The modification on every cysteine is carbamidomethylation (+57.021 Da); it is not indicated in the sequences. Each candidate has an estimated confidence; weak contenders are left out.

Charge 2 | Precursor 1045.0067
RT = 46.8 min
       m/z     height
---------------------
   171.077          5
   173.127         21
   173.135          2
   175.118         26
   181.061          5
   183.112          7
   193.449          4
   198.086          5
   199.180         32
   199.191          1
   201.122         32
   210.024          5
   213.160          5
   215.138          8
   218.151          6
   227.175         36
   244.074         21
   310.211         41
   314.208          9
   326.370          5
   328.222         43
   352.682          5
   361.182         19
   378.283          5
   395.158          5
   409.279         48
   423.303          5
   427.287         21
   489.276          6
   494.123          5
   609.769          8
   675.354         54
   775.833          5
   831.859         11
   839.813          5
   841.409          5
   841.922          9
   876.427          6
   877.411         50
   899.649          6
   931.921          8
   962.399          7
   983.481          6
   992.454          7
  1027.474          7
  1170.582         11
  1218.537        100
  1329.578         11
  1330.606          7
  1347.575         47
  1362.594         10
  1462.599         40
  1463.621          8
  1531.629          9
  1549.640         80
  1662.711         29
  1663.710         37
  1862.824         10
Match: LITVLSDEPEDSDWKGER 0.99
Mods: none | Molecular formula: C90H141N23O34 | From protein: cytochrome-b5 reductase (PTTT1_LOCUS42549, A0A8J9TCR6) | Location: 207-224 | Protein's organism: Phaeodactylum tricornutum | Precursor neutral mass: 2087.999 Da
Fragment annotation: 173.13 is internal TV-28, 175.12 is y1, 183.11 is internal TV-18, 199.18 is a2, 201.12 is internal TV, 213.16 is internal VL, 215.14 is internal IT, 227.18 is b2, 310.21 is b3-18, 314.21 is internal ITV, 328.22 is b3, 361.18 is y3, 409.28 is b4-18, 427.29 is b4, 489.28 is y4, 609.77 is y10^2+, 675.35 is y5, 831.86 is y14^2+, 877.41 is y7, 931.92 is y16^2+, 1218.54 is y10, 1329.58 is y11-18, 1347.58 is y11, 1462.60 is y12, 1531.63 is y13-18, 1549.64 is y13, 1662.71 is y14, 1663.71 is y14 M+1, 1862.82 is y16

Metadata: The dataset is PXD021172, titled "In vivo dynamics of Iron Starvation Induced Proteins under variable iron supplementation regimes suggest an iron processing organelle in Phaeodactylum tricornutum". Species: Phaeodactylum tricornutum. Conditions of this sample: material: cells. Proteins were digested with trypsin. Acquired on Q Exactive Plus.